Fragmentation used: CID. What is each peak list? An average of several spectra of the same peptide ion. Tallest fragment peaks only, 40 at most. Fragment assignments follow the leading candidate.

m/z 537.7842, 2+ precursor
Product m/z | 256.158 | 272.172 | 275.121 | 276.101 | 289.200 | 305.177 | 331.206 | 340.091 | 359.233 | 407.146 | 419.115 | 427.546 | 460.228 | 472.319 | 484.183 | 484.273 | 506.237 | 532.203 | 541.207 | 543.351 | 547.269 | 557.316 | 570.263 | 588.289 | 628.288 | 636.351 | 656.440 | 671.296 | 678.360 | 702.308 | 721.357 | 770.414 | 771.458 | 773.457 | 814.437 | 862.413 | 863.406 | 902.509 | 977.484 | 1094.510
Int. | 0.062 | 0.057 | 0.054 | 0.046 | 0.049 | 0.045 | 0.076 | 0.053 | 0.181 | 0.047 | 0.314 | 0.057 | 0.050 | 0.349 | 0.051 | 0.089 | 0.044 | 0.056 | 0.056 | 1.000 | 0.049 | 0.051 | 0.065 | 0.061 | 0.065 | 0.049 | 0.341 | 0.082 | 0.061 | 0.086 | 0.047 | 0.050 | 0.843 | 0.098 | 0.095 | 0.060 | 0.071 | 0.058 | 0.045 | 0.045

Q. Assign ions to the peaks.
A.
359.23 y3
472.32 y4
543.35 y5
272.17 y5^2+
656.44 y6
771.46 y7
902.51 y8
419.12 b4
532.20 b5
276.10 a3
256.16 internal-ALA

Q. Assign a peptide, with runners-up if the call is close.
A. GDMDIALALR
Probability correct: 0.99
Lower-ranked matches: none close

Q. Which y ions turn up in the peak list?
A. y3, y4, y5, y6, y7 and y8.

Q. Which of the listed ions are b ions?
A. b4 and b5.

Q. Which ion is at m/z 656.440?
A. The ion y6 gives the peak at m/z 656.440; it corresponds to the last 6 residues (IALALR), charge 1+.